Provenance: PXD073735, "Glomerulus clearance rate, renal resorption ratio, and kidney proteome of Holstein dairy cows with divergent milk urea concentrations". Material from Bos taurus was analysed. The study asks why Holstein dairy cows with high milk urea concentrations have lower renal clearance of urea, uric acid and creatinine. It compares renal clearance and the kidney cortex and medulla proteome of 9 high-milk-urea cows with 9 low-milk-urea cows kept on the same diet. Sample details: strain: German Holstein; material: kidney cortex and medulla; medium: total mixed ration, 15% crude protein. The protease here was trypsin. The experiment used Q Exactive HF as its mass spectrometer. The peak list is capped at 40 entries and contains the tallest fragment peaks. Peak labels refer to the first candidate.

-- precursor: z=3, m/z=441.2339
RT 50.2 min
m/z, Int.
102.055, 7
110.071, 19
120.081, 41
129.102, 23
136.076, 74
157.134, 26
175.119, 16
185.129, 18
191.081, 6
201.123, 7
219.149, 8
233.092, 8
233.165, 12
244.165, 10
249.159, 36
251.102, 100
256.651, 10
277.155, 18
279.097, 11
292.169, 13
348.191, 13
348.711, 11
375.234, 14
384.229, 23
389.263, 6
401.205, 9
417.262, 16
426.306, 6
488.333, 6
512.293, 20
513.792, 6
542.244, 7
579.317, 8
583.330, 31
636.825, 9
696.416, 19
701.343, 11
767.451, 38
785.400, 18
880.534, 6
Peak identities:
mz,ion
110.071,immonium H
136.076,immonium Y
157.134,internal LA-CO
175.119,y1+
185.129,internal LA
201.123,internal TV
249.159,internal YL-CO
251.102,a2+
256.651,y4++
277.155,internal YL
279.097,b2+
292.169,y5++
348.191,internal YLA
348.711,y6++
375.234,y3+
384.229,y7++
512.293,y4+
513.792,y9-NH3++
583.330,y5+
696.416,y6+
767.451,y7+
880.534,y8+
Best hit: DYYLALAHTVR (confidence 99%)
Modifications: none
Molecular formula: C61H92N16O17
Monoisotopic mass: 1320.6826 Da
Matched intensity: 71%
Bonds covered: 8 of 10
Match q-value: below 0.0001
Organism: Bos taurus